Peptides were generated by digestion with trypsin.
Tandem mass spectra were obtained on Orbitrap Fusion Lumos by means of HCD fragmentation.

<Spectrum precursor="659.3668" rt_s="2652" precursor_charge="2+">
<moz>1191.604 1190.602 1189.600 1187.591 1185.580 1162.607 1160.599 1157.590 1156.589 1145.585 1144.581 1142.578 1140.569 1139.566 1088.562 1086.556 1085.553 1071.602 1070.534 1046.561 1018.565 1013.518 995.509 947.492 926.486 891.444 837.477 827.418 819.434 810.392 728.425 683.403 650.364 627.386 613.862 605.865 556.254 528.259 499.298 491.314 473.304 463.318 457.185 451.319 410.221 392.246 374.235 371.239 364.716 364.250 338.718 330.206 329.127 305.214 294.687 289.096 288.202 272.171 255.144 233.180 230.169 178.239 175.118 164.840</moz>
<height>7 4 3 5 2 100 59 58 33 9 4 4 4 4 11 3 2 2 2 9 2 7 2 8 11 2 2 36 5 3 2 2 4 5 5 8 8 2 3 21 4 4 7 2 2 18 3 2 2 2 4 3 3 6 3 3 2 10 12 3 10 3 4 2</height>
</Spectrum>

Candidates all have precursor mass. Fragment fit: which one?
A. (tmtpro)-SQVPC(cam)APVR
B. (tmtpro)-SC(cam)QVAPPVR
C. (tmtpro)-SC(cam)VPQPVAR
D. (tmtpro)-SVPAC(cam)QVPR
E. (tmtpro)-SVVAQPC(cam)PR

D - (tmtpro)-SVPAC(cam)QVPR.

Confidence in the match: secure
What each peak is: 175.118 y1; 255.144 y2-NH3; 272.171 y2; 305.214 intact tag; 329.127 internal PAC(cam); 364.250 a1; 371.239 y3; 392.246 b1; 457.185 internal PAC(cam)Q; 463.318 a2; 473.304 b2-H2O; 491.314 b2; 499.298 y4; 556.254 internal PAC(cam)QV; 650.364 p-H2O++; 810.392 y7-NH3; 819.434 b5; 827.418 y7; 926.486 y8; 947.492 b6; 1018.565 a7; 1046.561 b7